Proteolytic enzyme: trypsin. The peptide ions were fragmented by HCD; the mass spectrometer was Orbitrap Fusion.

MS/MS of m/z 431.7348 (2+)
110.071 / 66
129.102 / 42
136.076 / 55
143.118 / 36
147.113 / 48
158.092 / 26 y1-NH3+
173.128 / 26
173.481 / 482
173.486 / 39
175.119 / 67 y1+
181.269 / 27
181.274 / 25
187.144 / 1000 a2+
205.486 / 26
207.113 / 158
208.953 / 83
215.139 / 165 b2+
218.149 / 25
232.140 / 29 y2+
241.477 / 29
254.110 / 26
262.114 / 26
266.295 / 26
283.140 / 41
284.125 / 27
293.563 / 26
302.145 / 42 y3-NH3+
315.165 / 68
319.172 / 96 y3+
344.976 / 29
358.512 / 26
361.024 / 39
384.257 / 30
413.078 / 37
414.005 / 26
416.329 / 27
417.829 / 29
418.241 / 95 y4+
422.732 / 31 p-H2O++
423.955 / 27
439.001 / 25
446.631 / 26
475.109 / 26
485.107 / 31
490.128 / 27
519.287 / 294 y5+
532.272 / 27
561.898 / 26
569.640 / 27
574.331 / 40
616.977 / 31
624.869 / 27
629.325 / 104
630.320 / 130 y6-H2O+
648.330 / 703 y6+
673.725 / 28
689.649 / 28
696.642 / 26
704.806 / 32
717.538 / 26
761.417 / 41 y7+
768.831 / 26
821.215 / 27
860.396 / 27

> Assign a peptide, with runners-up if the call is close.
TLETVSGR
Assignment confidence: firm, 99%

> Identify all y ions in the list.
y1, y2, y3, y4, y5, y6 and y7.

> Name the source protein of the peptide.
Pyridoxal phosphate homeostasis protein (CHLRE_01g010848v5, A0A2K3E5D8), residues 115 to 122.

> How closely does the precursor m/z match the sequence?
From the calculated m/z, 431.7351, an error of -0.6 ppm follows.